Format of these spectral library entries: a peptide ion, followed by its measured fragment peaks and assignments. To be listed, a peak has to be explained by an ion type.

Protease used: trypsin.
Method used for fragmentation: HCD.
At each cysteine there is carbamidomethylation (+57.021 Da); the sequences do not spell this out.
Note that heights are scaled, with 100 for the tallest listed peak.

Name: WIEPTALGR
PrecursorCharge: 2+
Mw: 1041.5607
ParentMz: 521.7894
msms:
- MZ: 74.06
  intensity: 19
  ann: "Imm-T"
- MZ: 84.05
  intensity: 20
  ann: "Imm-E-18"
- MZ: 86.10
  intensity: 100
  ann: "Imm-L/I"
- MZ: 102.06
  intensity: 28
  ann: "Imm-E"
- MZ: 159.09
  intensity: 30
  ann: "Imm-W"
- MZ: 175.12
  intensity: 17
  ann: "y(1)"
- MZ: 272.18
  intensity: 57
  ann: "a(2)"
- MZ: 300.17
  intensity: 10
  ann: "b(2)"
- MZ: 614.36
  intensity: 53
  ann: "y(6)"
- MZ: 725.39
  intensity: 11
  ann: "y(7)-18"
- MZ: 743.41
  intensity: 36
  ann: "y(7)"
- MZ: 856.49
  intensity: 10
  ann: "y(8)"
Probability correct: 0.99

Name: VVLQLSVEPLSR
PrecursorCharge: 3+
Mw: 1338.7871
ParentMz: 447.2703
msms:
- MZ: 101.07
  intensity: 6
  ann: "Imm-Q"
- MZ: 102.06
  intensity: 36
  ann: "Imm-E"
- MZ: 158.09
  intensity: 4
  ann: "y(1)-17"
- MZ: 159.11
  intensity: 6
  ann: "int. SV-28"
- MZ: 171.15
  intensity: 29
  ann: "a(2)"
- MZ: 175.12
  intensity: 16
  ann: "y(1)"
- MZ: 183.15
  intensity: 12
  ann: "int. PL-28"
- MZ: 187.11
  intensity: 4
  ann: "int. SV"
- MZ: 199.14
  intensity: 23
  ann: "b(2)"
- MZ: 201.12
  intensity: 6
  ann: "int. LS"
- MZ: 211.14
  intensity: 6
  ann: "int. PL"
- MZ: 229.12
  intensity: 5
  ann: "int. VE"
- MZ: 236.65
  intensity: 21
  ann: "y(4)(2+)"
- MZ: 242.15
  intensity: 31
  ann: "int. LQ"
- MZ: 245.12
  intensity: 8
  ann: "y(2)-17"
- MZ: 262.15
  intensity: 20
  ann: "y(2)"
- MZ: 312.23
  intensity: 6
  ann: "b(3)"
- MZ: 341.22
  intensity: 10
  ann: "int. VLQ"
- MZ: 355.23
  intensity: 4
  ann: "int. LQL"
- MZ: 375.24
  intensity: 19
  ann: "y(3)"
- MZ: 440.29
  intensity: 9
  ann: "b(4)"
- MZ: 455.26
  intensity: 8
  ann: "y(4)-17"
- MZ: 472.29
  intensity: 100
  ann: "y(4)"
- MZ: 583.32
  intensity: 10
  ann: "y(5)-18"
- MZ: 601.33
  intensity: 16
  ann: "y(5)"
- MZ: 700.40
  intensity: 10
  ann: "y(6)"
- MZ: 787.43
  intensity: 8
  ann: "y(7)"
- MZ: 900.52
  intensity: 7
  ann: "y(8)"
Probability correct: 0.99